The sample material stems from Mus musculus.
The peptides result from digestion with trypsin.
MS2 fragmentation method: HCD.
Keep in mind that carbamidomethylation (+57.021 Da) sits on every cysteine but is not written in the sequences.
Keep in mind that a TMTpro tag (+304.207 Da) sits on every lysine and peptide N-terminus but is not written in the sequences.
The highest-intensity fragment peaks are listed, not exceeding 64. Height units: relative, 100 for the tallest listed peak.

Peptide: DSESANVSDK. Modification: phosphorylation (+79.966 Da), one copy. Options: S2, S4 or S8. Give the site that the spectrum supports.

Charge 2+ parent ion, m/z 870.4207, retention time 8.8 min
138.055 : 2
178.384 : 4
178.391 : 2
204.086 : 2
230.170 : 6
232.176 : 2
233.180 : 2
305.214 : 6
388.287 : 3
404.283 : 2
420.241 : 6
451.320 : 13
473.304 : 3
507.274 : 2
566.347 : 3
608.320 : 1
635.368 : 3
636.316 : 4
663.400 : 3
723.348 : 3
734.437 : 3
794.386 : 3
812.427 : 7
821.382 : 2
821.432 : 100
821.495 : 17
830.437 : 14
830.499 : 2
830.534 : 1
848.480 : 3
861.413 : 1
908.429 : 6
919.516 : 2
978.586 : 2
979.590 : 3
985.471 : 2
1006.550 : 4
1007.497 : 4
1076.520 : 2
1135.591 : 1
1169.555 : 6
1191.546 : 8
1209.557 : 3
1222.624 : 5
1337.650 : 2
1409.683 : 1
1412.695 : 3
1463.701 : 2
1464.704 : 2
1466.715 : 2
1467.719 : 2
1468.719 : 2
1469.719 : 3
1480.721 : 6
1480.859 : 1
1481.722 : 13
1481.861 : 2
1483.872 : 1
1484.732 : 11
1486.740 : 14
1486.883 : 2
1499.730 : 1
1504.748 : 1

b5 at 794.386, b6 at 908.429 and b7 at 1007.497: consistent with S8, not with S4. The modification must be on S8, not on S2, to fit b3 at 636.316, b5 at 794.386 and b6 at 908.429. Site assignment: S8 (DSESANVS[+79.9663]DK).

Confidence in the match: confident
Ion assignments: 451.320: y1 +K | 566.347: y2 +D | 420.241: b1 +D | 507.274: b2 +S | 636.316: b3 +E | 723.348: b4 +S | 794.386: b5 +A | 908.429: b6 +N | 1007.497: b7 +V | 635.368: y3-H3PO4 | 734.437: y4-H3PO4 | 848.480: y5-H3PO4 | 919.516: y6-H3PO4 | 1006.550: y7-H3PO4 | 1135.591: y8-H3PO4 | 1222.624: y9-H3PO4 | 1076.520: b8-H3PO4 | 1191.546: b9-H3PO4 | 608.320: a3 | 821.432: p-H3PO4 2+ | 861.413: p-H2O 2+ | 305.214: intact tag